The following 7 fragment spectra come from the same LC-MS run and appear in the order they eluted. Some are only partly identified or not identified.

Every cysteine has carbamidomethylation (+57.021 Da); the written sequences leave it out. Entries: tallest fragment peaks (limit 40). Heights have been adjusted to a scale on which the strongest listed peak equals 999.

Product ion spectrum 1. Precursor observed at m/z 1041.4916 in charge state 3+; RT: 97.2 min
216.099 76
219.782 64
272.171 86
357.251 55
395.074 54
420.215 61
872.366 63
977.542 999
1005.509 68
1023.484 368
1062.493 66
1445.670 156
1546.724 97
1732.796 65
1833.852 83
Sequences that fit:
- GASYPVPAASSYHTWTGPSAAGGGGGAGAGTGSTR with an M+1 precursor [low]
Observed mass: 3121.453 Da (M+1 peak)
Fragment annotation:
420.215  y4+
1062.493  y14+
1445.670  y19+
1546.724  y20+
1732.796  y21+
1833.852  y22+
216.099  b3+

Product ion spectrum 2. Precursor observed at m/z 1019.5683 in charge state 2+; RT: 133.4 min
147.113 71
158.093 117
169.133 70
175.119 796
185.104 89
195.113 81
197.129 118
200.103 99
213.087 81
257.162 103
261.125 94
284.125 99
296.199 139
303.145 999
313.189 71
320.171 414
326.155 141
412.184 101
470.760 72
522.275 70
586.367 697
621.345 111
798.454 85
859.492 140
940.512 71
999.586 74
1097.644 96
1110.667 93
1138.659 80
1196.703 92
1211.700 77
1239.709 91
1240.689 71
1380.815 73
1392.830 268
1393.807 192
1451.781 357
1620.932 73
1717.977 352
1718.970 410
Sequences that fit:
- YRPPMPVVVVTPDAQLVR with an M+1 precursor [very high]
Explained intensity: 89%; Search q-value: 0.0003; Observed mass: 2037.122 Da (M+1 peak)
Fragment annotation:
175.119  y1+
586.367  y5+
798.454  y7+
1097.644  y10+
1196.703  y11+
1392.830  y13+
1620.932  y15+
1717.977  y16+
859.492  y16++
320.171  b2+
940.512  b8+
1138.659  b10+
1239.709  b11+
1451.781  b13+
158.093  y1-NH3+
257.162  y2-NH3+
303.145  b2-NH3+
1211.700  a11+
169.133  PV-CO internal
195.113  PP internal
197.129  PV internal
200.103  AQ internal
213.087  PD internal
284.125  PDA internal
296.199  PVV internal
313.189  AQL internal
326.155  PPM internal
412.184  PDAQ internal
522.275  PPMPV internal
621.345  PPMPVV internal
1718.970  y16+ isotope

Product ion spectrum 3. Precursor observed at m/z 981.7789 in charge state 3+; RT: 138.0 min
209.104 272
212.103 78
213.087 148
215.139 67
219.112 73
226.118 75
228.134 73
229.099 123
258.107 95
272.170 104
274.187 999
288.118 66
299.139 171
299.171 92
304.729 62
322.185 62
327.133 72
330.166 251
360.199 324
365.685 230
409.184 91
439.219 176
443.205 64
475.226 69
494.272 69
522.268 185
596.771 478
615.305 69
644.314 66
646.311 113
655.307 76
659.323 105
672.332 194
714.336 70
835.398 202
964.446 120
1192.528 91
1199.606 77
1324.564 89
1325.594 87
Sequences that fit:
- HAEALHAFAEDVYYCSLEYGPEDVR with an M+2 precursor [very high]
Explained intensity: 71%; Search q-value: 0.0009; Observed mass: 2942.315 Da (M+2 peak)
Fragment annotation:
274.187  y2+
615.305  y5+
672.332  y6+
835.398  y7+
964.446  y8+
1324.564  y11+
209.104  b2+
409.184  b4+
522.268  b5+
659.323  b6+
330.166  b6++
365.685  b7++
439.219  b8++
1192.528  b11+
596.771  b11++
646.311  b12++
655.307  y6-NH3+
494.272  a5+
219.112  AF internal
299.139  YY-CO internal
322.185  ALH internal
327.133  YY internal

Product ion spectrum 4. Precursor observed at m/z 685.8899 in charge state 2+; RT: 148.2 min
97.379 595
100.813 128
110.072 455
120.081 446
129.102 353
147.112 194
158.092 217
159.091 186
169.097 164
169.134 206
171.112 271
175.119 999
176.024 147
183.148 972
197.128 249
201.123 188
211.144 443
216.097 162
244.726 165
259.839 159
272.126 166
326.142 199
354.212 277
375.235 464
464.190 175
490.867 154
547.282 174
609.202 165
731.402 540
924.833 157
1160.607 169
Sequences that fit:
- PLTTNIAIGDTVR [high]
Error: +6.4 ppm; Explained intensity: 47%; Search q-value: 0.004; Observed mass: 1369.765 Da; Specificity: one end was not made by the enzyme
Fragment annotation:
175.119  y1+
375.235  y3+
547.282  y5+
731.402  y7+
211.144  b2+
158.092  y1-NH3+
183.148  a2+
171.112  IG internal
201.123  TV internal
216.097  TN internal

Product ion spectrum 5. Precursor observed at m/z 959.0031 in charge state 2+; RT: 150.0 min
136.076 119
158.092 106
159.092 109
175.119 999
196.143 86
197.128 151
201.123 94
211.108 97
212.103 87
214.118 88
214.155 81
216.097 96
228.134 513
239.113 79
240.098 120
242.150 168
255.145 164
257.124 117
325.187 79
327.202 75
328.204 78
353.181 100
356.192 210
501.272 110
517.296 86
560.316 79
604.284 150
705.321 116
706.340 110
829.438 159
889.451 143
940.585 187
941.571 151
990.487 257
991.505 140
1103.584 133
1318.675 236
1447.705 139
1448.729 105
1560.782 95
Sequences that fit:
- VQQLESQLTALTGAWDR with an M+1 precursor [very high]
Explained intensity: 53%; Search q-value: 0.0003; Observed mass: 1915.992 Da (M+1 peak)
Fragment annotation:
175.119  y1+
604.284  y5+
889.451  y8+
1103.584  y10+
1318.675  y12+
1447.705  y13+
228.134  b2+
356.192  b3+
158.092  y1-NH3+
211.108  b2-NH3+
214.155  QL-CO internal
216.097  SQ internal
242.150  QL internal
257.124  QQ internal
159.092  imm. W

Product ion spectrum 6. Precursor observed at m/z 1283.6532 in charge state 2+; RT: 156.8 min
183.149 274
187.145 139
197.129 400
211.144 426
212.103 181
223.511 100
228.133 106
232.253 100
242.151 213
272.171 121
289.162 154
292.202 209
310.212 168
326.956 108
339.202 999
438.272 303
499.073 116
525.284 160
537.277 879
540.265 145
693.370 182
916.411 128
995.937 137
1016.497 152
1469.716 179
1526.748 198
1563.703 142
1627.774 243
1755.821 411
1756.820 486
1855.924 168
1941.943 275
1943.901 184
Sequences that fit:
- VPLQWSVGATGGPLQSAYTDTFGGR with an M+1 precursor [high]
Explained intensity: 78%; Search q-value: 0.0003; Observed mass: 2565.292 Da (M+1 peak)
Fragment annotation:
289.162  y3+
537.277  y5+
916.411  y8+
1469.716  y14+
1627.774  y16+
1755.821  y18+
1941.943  y20+
197.129  b2+
310.212  b3+
438.272  b4+
292.202  b3-H2O+
693.370  b6-H2O+
183.149  PL-CO internal
211.144  PL internal
212.103  GGP internal
228.133  VGA internal
242.151  LQ internal
339.202  PLQ internal
525.284  PLQW internal
1756.820  y18+ isotope

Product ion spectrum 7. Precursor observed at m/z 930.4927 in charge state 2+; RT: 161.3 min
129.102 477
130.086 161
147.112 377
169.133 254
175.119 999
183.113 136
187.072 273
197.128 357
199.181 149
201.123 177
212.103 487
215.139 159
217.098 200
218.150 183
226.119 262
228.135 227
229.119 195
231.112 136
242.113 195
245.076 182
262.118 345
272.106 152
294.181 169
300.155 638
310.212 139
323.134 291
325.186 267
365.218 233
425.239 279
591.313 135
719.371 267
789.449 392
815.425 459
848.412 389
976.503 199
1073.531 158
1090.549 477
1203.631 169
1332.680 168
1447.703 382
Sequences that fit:
- FNQPNLNLEPVLDFAK with an M+1 precursor [moderate]
Observed mass: 1858.971 Da (M+1 peak)
Fragment annotation:
147.112  y1+
218.150  y2+
365.218  y3+
789.449  y7+
262.118  b2+
129.102  y1-H2O+
130.086  y1-NH3+
201.123  y2-NH3+

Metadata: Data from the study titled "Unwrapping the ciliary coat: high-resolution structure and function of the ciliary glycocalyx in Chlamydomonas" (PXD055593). The sample under study is from Chlamydomonas reinhardtii. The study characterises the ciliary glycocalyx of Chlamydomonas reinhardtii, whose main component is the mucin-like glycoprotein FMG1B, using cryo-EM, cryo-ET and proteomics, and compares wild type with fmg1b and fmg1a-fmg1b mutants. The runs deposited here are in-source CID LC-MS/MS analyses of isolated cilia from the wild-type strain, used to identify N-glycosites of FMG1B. Proteins were proteolysed with trypsin. Precursors were fragmented using HCD; instrument: Q Exactive HF.